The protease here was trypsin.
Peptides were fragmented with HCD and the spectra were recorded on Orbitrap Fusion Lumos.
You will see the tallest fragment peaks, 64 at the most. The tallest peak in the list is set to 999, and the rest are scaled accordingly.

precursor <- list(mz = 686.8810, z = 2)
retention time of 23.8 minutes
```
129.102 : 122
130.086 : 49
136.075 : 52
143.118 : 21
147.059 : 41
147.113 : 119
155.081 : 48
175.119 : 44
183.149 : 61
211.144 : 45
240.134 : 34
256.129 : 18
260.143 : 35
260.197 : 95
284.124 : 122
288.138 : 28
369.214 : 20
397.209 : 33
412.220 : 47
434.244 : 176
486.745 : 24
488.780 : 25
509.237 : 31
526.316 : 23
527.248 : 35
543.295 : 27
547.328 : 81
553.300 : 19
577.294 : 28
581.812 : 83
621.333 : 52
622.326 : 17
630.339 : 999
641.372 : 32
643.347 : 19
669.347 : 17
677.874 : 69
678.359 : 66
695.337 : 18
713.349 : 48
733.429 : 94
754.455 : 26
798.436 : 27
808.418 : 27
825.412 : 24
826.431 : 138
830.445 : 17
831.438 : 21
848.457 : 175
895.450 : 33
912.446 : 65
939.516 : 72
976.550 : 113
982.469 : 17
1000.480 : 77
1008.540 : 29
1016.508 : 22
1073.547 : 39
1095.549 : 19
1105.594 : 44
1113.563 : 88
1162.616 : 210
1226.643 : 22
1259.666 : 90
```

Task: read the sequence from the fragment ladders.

Charge 2+ and m/z 686.8810 put the neutral mass of the precursor at 1371.747 Da.

y ions read from the C-terminal end; the starting point is water plus a proton (19.018):
y1 147.113: +128.095 = K
y2 260.197: +113.084 = L/I
y 434.244: +174.047 = possibly S + S
y 547.328: +113.084 = L/I
y 733.429: +186.101 = a gap that may be S + V (this step gives no order)
y 848.457: +115.028 = D
y 976.550: +128.093 = K
y 1105.594: +129.044 = E
y 1162.616: +57.022 = G
y 1259.666: +97.050 = P
The whole peptide (MH+) lies 113.09 above the last y ion, matching L/I

b series, N-terminal residue first, counted from a proton (1.007):
b2 211.144: +210.137 = a gap that may be L/I + P (this step gives no order)
b 397.209: +186.065 = a gap that may be W, or A + D, or E + G (this step gives no order)
b 826.431: +429.222 = a stretch that the mass alone does not identify
b 939.516: +113.085 = L/I
b 1113.563: +174.047 = possibly S + S
b 1226.643: +113.080 = L/I
Remainder from the last b ion to MH+ minus water: 128.10 = K

Partial sequence: LPGEKD<186.101>L<174.047>LK. Any L could be I.

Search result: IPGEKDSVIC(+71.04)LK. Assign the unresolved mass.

The gap of 186.101 is SV, calculated 186.100.
The gap of 174.047 is C(+71.04), calculated 174.046.
Its calculated mass is 1371.743 Da, and the precursor gives 1371.747.

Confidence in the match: good
Annotated peaks: 129.102: y1-H2O | 130.086: y1-NH3 | 147.113: y1 | 155.081: internal-PG | 183.149: a2 | 211.144: b2 | 260.143: internal-IC(+71.04)-CO | 260.197: y2 | 284.124: internal-PGE | 288.138: internal-IC(+71.04) | 369.214: a4 | 397.209: b4 | 412.220: internal-PGEK | 434.244: y3 | 488.780: y8++ | 527.248: internal-PGEKD | 547.328: y4 | 553.300: y9++ | 581.812: y10++ | 621.333: y11-H2O++ | 622.326: b6-H2O | 630.339: y11++ | 677.874: prec-H2O++ | 733.429: y6 | 798.436: a8 | 808.418: b8-H2O | 826.431: b8 | 830.445: y7-H2O | 848.457: y7 | 939.516: b9 | 976.550: y8 | 1095.549: b10-H2O | 1105.594: y9 | 1113.563: b10 | 1162.616: y10 | 1226.643: b11 | 1259.666: y11